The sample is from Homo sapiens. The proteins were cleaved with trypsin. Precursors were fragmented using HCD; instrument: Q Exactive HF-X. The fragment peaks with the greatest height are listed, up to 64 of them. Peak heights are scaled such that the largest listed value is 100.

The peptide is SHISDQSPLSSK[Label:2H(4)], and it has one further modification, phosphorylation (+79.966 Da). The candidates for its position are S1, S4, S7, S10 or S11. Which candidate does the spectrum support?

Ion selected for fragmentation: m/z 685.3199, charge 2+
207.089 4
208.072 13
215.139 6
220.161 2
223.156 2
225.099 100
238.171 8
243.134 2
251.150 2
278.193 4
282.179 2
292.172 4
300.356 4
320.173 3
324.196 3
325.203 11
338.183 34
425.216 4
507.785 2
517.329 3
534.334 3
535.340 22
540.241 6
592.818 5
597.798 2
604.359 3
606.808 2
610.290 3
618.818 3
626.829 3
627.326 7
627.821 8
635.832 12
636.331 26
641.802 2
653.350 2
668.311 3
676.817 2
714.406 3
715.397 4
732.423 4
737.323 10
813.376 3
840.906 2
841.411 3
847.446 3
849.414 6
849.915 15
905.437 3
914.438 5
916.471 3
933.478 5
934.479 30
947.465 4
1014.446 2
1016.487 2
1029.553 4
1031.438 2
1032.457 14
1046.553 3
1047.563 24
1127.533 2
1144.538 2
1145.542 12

Result: site S7, SHISDQS[Phospho]PLSSK[Label:2H(4)]. The observation of b4 at 425.216 and b5 at 540.241 is consistent with S7 and inconsistent with S4. Agreement with y3 at 325.203 and y5 at 535.340 is found for S7 but not for S10. Take y2 at 238.171, y3 at 325.203 and y5 at 535.340: this evidence fits S7 and not S11.

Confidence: 99%
Peak assignments: 207.089 [b2-18] | 220.161 [y2-18] | 223.156 [int. HI-28] | 225.099 [b2] | 238.171 [y2] | 251.150 [int. HI] | 320.173 [b3-18] | 325.203 [y3] | 338.183 [b3] | 425.216 [b4] | 517.329 [y5-18] | 535.340 [y5] | 540.241 [b5] | 592.818 [y11-98^2+] | 604.359 [y6-98] | 636.331 [prec-98^2+] | 641.802 [y11^2+] | 732.423 [y7-98] | 737.323 [b7-98] | 813.376 [y7-17] | 847.446 [y8-98] | 934.479 [y9-98] | 947.465 [b9-98] | 1014.446 [y9-18] | 1032.457 [y9] | 1047.563 [y10-98] | 1127.533 [y10-18] | 1145.542 [y10]